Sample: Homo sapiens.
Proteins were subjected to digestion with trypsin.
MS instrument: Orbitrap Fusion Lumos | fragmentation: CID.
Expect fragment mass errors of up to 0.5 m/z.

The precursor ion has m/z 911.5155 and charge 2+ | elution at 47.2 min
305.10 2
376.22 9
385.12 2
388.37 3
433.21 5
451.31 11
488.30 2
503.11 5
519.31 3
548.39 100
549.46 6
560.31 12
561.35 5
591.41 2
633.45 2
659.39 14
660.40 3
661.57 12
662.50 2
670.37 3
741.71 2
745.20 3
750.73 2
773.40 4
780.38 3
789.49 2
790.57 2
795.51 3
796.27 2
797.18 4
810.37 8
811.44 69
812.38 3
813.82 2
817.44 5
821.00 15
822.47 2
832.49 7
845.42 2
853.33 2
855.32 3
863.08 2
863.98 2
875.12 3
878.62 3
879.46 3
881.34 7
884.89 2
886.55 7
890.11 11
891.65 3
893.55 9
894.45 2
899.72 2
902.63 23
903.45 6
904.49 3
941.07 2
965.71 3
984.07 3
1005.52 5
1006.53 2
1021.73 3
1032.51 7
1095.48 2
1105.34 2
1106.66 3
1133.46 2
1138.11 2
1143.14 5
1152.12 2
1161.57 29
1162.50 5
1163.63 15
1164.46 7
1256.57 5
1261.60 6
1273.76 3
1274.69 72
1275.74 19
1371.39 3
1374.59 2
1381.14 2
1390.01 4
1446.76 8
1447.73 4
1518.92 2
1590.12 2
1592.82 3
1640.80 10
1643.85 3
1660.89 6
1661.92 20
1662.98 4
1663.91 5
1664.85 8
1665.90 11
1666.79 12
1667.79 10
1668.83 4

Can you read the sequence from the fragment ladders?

The neutral mass is 1821.016 Da for the 2+ precursor at m/z 911.5155.

y-ion series, C-terminus onward, starting at 19.018 (water plus a proton):
y1 451.31: +432.29 = K(+304.21)
y2 548.39: +97.08 = P
y3 661.57: +113.18 = L/I
y 1005.52: +343.95 = an unresolved gap
y 1106.66: +101.14 = T
y 1163.63: +56.97 = G
y 1446.76: +283.13 = tentatively P + W, order unknown
Taking the last y ion from MH+ leaves 375.26 = A with the terminal +304.21

b ladder, read from the N-terminal end, beginning with a proton (1.007):
b1 376.22: +375.21 = A with the terminal +304.21
b 659.39: +283.17 = tentatively P + W, order unknown
b 817.44: +158.05 = tentatively A + S, or G + T, order unknown
b 904.49: +87.05 = S
b 1032.51: +128.02 = Q
b 1161.57: +129.06 = E
b 1274.69: +113.12 = L/I
Last b ion to MH+ minus water: 529.32 = tentatively K(+304.21) + P, order unknown

Combined: [+304.2071]-A[gap 283.17]GTSQELPK[+304.2071]. These steps give only the mass of each gap. Each L may be isoleucine.

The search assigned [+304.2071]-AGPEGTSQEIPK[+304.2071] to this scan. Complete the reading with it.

- GPE: calculated 283.117, observed 283.17
Peptide mass: 1821.013 Da (calculated).

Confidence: very high, 99%
Assignments:
b1: 376.22
y1: 451.31
y2: 548.39
y2 iso1: 549.46
b4: 659.39
b4 iso1: 660.40
y3: 661.57
y3 iso1: 662.50
y4-NH3: 773.40
a6: 789.49
b6: 817.44
b7-H2O: 886.55
parent-H2O^2+: 902.63
b7: 904.49
y6: 1005.52
y6 iso1: 1006.53
b8: 1032.51
y7: 1106.66
b9: 1161.57
b9 iso1: 1162.50
y8: 1163.63
y8 iso1: 1164.46
b10-H2O: 1256.57
b10: 1274.69
b10 iso1: 1275.74
y11: 1446.76
y11 iso1: 1447.73